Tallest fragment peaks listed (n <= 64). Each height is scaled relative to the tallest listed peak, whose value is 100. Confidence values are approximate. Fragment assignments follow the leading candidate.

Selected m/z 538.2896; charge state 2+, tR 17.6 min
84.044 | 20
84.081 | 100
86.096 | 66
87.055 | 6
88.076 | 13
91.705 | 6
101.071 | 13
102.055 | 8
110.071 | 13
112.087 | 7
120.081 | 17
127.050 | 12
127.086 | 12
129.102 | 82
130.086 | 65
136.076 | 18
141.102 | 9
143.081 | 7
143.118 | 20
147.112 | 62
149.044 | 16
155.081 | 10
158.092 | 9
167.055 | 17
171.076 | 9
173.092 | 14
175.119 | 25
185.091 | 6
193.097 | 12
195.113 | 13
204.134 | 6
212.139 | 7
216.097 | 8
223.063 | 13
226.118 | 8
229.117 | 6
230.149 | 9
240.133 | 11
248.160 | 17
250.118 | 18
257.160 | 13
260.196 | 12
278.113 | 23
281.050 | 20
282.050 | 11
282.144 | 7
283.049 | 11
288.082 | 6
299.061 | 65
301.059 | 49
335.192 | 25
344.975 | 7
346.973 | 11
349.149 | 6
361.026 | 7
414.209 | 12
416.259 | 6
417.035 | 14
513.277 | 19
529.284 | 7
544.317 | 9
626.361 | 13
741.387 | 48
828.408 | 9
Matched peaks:
y1	147.112
y2	248.160
y3	335.192
b3	414.209
b4	513.277
b5	626.361
b6	741.387
y1-H2O	129.102
y1-NH3	130.086
y2-H2O	230.149
precursor-H2O^2	529.284
E-H2O immonium	84.044
K-NH3 immonium	84.081
L/I immonium	86.096
E immonium	102.055
R-NH3 immonium	112.087
Sequence: [Carbamidomethyl]-RAEVLDSTK
Confidence: low
Competing matches: RAE[Carbamidomethyl]VLDSTK, very low

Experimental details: Protease used: trypsin. The technique used to fragment the peptides was HCD.